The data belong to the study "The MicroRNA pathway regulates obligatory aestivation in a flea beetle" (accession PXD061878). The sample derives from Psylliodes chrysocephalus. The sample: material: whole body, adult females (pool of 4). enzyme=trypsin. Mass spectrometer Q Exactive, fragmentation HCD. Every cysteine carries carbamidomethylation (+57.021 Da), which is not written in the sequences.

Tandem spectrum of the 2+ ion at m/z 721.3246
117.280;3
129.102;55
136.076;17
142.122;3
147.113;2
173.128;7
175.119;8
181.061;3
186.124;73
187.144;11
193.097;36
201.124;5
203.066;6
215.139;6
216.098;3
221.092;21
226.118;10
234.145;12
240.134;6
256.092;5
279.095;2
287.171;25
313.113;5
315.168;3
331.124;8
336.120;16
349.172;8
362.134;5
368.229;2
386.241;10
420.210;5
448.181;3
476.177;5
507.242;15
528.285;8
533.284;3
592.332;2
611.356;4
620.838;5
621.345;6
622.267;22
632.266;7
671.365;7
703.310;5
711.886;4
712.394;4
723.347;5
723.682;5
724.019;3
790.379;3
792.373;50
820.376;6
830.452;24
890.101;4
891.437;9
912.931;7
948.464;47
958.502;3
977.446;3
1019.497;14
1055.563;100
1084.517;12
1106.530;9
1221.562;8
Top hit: GYDSAGVAVDSADSK 0.99
Modified residues: none; Formula: C59H92N16O26; Monoisotopic mass: 1440.6369 Da; Share of listed intensity explained: 48%; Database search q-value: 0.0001; Source protein: glutamine--fructose-6-phosphate transaminase (isomerizing) (PSYICH_LOCUS6960, A0A9P0CR96); Protein's organism: Psylliodes chrysocephalus; Measured neutral mass: 1440.635 Da; Order not shown by the fragments: G1-Y2, A8-V9
Peak labels: y1 +K at 147.113 | y2 +S at 234.145 | y3 +D at 349.172 | y4 +A at 420.210 | y5 +S at 507.242 | y6 +D at 622.267 | y8 +AV at 792.373 | y9 +V at 891.437 | y10 +G at 948.464 | y11 +A at 1019.497 | y12 +S at 1106.530 | y13 +D at 1221.562 | b2 +GY at 221.092 | b3 +D at 336.120 | b9 at 820.376 | y1-H2O at 129.102 | b5-H2O at 476.177 | b7-H2O at 632.266 | b8-H2O at 703.310 | a2 at 193.097 | internal-SAG at 216.098 | internal-SAGV at 315.168 | internal-DSAG at 331.124 | imm. Y at 136.076